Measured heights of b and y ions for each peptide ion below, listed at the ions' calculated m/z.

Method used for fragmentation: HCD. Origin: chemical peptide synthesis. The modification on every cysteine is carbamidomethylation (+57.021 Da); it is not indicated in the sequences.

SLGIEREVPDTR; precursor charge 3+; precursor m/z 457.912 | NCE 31
175.119 5 y1
201.123 15 b2
244.627 4 y4(2+)
258.145 3 b3
276.167 96 y2
391.194 2 y3
436.733 3 y7(2+)
488.246 12 y4
501.254 5 y8(2+)
557.796 4 y9(2+)
586.307 100 y10(2+)
587.315 35 y5
642.849 6 y11(2+)
656.373 3 b6
716.357 2 y6
785.415 4 b7

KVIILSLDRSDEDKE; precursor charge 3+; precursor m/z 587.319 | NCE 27
148.060 14 y1
228.171 12 b2
276.155 12 y2
341.255 9 b3
391.182 8 y3
439.696 4 y7(2+)
454.339 7 b4
520.225 5 y4
553.752 2 y9(2+)
567.423 4 b5
597.268 12 y10(2+)
620.867 6 b11(2+)
653.810 30 y11(2+)
654.455 2 b6
685.388 8 b12(2+)
710.352 36 y12(2+)
722.284 1 y6
742.901 21 b13(2+)
766.894 100 y13(2+)
806.949 10 b14(2+)
816.428 53 y14(2+)
878.385 2 y7
993.412 1 y8
1106.496 1 y9
1193.528 2 y10
1306.612 2 y11

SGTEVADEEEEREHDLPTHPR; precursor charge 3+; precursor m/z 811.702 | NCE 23
246.108 5 b3
272.172 4 y2
375.151 13 b4
474.219 12 b5
486.754 6 y8(2+)
545.257 4 b6
607.331 13 y5
629.326 5 y10(2+)
660.284 3 b7
693.847 6 y11(2+)
720.415 21 y6
758.369 9 y12(2+)
799.832 5 b14(2+)
822.890 7 y13(2+)
835.442 6 y7
857.345 20 b15(2+)
887.411 17 y14(2+)
913.887 14 b16(2+)
944.925 46 y15(2+)
980.443 100 y16(2+)
1029.977 42 y17(2+)
1094.499 16 y18(2+)
1145.023 2 y19(2+)

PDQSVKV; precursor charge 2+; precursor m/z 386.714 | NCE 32
118.086 34 y1
213.087 62 b2
246.181 100 y2
341.146 71 b3
345.250 12 y3
428.178 55 b4
432.282 15 y4
527.246 7 b5
560.340 18 y5
675.367 53 y6

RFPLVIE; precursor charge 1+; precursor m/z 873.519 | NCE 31
304.177 58 b2
514.314 18 b4
570.350 33 y5
613.382 40 b5
717.418 17 y6
726.466 100 b6

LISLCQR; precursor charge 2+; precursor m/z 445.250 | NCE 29
175.119 10 y1
227.175 8 b2
303.178 1 y2
463.208 8 y3
576.292 7 y4
663.324 100 y5
776.408 11 y6

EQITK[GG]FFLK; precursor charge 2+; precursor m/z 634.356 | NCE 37
147.113 72 y1
258.108 80 b2
260.197 55 y2
371.193 5 b3
407.265 58 y3
449.263 5 y6(2+)
554.334 92 y4
714.378 2 b5
796.472 49 y5
897.519 100 y6
1010.603 54 y7

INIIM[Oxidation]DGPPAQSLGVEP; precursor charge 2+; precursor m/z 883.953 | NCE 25
116.071 69 y1
228.134 49 b2
245.113 71 y2
341.218 100 b3
401.203 14 y4
454.302 66 b4
601.338 60 b5
716.365 51 b6
773.386 43 b7
994.520 37 y10
1038.529 51 b10
1166.587 89 b11
1253.620 31 b12
1313.604 14 y13
1366.703 46 b13
1423.725 46 b14
1522.793 46 b15

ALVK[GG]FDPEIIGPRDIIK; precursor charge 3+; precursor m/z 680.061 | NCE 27
147.113 14 y1
185.128 48 b2
260.197 4 y2
284.197 13 b3
373.281 7 y3
399.745 2 y7(2+)
456.287 3 y8(2+)
512.829 8 y9(2+)
526.335 18 b4
625.877 80 y11(2+)
673.403 5 b5
683.390 26 y12(2+)
741.462 4 y6
756.925 100 y13(2+)
788.430 8 b6
798.483 18 y7
833.452 4 b14(2+)
877.994 87 y14(2+)
889.994 7 b15(2+)
911.567 10 y8
927.528 42 y15(2+)
946.536 3 b16(2+)
1014.525 7 b8
1024.651 2 y9
1127.609 2 b9
1250.747 14 y11
1365.774 2 y12
1512.842 1 y13

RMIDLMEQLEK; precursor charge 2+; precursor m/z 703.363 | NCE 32
147.113 50 y1
276.155 42 y2
380.696 8 b6(2+)
389.239 25 y3
401.233 8 b3
445.217 25 b7(2+)
509.246 8 b8(2+)
516.260 62 b4
517.298 12 y4
565.788 4 b9(2+)
629.344 46 b5
646.341 8 y5
760.384 67 b6
777.381 4 y6
889.427 83 b7
1017.486 100 b8
1130.570 42 b9
1259.612 46 b10

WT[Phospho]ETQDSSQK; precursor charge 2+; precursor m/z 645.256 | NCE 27
147.113 22 y1
275.171 12 y2
362.203 19 y3
368.101 22 b2
449.235 57 y4
564.262 48 y5
692.321 39 y6
793.369 100 y7
922.411 90 y8
1103.425 35 y9

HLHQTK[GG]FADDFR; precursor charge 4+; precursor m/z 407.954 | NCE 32
175.119 16 y1
194.608 9 b3(2+)
219.111 2 y3(2+)
251.150 19 b2
258.638 8 b4(2+)
287.156 2 b6(3+)
309.161 6 b5(2+)
322.187 100 y2
388.209 9 b3
398.200 1 b9(3+)
430.230 1 b6(2+)
437.214 28 y3
516.268 4 b4
552.241 32 y4
617.315 6 b5
623.278 20 y5
770.347 14 y6

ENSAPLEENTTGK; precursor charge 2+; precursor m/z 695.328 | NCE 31
147.113 3 y1
204.134 4 y2
244.093 11 b2
305.182 3 y3
331.125 13 b3
402.162 3 b4
406.230 3 y4
494.751 28 y9(2+)
520.273 7 y5
530.269 3 y10(2+)
649.315 10 y6
778.358 17 y7
891.442 9 y8
988.495 100 y9
1059.532 8 y10
1146.564 9 y11

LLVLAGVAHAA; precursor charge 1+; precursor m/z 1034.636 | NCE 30
298.151 100 y3
326.244 52 b3
369.188 54 y4
525.278 69 y6
567.386 39 b6
666.455 51 b7
737.492 40 b8
874.551 55 b9
945.588 57 b10